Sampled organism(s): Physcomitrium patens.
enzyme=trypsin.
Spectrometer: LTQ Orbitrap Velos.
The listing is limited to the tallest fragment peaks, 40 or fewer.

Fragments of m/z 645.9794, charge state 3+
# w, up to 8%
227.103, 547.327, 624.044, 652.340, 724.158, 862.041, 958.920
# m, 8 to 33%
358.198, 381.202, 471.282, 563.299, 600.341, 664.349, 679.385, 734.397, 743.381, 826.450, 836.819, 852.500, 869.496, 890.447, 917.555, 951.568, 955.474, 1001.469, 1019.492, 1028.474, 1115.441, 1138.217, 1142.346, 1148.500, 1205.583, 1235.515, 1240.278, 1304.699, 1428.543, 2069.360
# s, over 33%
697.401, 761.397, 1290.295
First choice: (+42.01)-TTLLETSEEEPTM(+15.99)AVAR, 90%
PTMs: acetylation on the N-terminus and oxidation on M13
Theoretical neutral mass: 1934.9143 Da
Error: +1.1 ppm
Cleavages seen: 7 of 16
Precursor neutral mass: 1934.916 Da
Identified fragments:
227.10 → b2-18
358.20 → b3
381.20 → y7^2
471.28 → b4
563.30 → y5
664.35 → y6
697.40 → y7-64
743.38 → y7-18
761.40 → y7
826.45 → y8-64
890.45 → y8
1001.47 → y9-18
1019.49 → y9
1028.47 → b9-18